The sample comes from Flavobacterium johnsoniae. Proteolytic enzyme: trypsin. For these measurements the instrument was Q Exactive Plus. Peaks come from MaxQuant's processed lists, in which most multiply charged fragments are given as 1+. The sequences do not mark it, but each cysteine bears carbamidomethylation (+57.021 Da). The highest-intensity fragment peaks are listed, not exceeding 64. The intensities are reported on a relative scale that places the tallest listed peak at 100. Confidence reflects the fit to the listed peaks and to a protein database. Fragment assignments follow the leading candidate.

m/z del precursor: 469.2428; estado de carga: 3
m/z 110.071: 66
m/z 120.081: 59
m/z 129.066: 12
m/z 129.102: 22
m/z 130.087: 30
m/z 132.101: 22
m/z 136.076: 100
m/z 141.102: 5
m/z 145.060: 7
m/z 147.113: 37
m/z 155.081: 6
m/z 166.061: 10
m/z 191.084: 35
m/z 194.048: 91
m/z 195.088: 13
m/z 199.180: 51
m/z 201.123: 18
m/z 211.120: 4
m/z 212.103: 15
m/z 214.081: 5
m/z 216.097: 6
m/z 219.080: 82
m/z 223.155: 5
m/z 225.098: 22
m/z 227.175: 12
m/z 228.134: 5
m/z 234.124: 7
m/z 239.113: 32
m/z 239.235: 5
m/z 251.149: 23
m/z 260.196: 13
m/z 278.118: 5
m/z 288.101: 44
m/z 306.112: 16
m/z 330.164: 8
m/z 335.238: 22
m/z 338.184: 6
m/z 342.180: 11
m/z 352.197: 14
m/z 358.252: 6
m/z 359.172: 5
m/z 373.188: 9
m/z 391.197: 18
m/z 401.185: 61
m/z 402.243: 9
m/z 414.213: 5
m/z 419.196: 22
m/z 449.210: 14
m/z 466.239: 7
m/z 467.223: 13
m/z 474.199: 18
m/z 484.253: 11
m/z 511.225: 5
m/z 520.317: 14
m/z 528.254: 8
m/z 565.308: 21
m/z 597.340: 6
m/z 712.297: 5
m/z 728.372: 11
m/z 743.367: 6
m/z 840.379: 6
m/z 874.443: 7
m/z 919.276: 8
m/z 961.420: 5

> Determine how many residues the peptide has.
12 residues long.

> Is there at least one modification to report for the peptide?
Yes. What should be reported: oxidation on M1.

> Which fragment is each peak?
110.071 -> immonium H; 132.101 -> y1; 136.076 -> immonium Y; 155.081 -> b2-CH4SO; 191.084 -> a2; 199.180 -> internal II-CO; 201.123 -> internal SI; 216.097 -> internal SQ; 219.080 -> b2; 223.155 -> internal IH-CO; 225.098 -> internal HS; 227.175 -> internal II; 228.134 -> internal IN; 251.149 -> internal IH; 278.118 -> a3; 288.101 -> b3-H2O; 306.112 -> b3; 330.164 -> y3-NH3; 338.184 -> internal IHS; 391.197 -> internal INY; 401.185 -> b4-H2O; 414.213 -> internal YIH; 419.196 -> b4; 466.239 -> y4-H2O; 467.223 -> y4-NH3; 484.253 -> y4; 528.254 -> internal NYIH; 597.340 -> y5; 743.367 -> y6-NH3; 874.443 -> y7

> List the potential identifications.
M[Oxidation]ASIINYIHSQL
Match probability: 99%

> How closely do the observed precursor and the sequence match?
The calculated m/z is 469.2430, so the error is -0.4 ppm.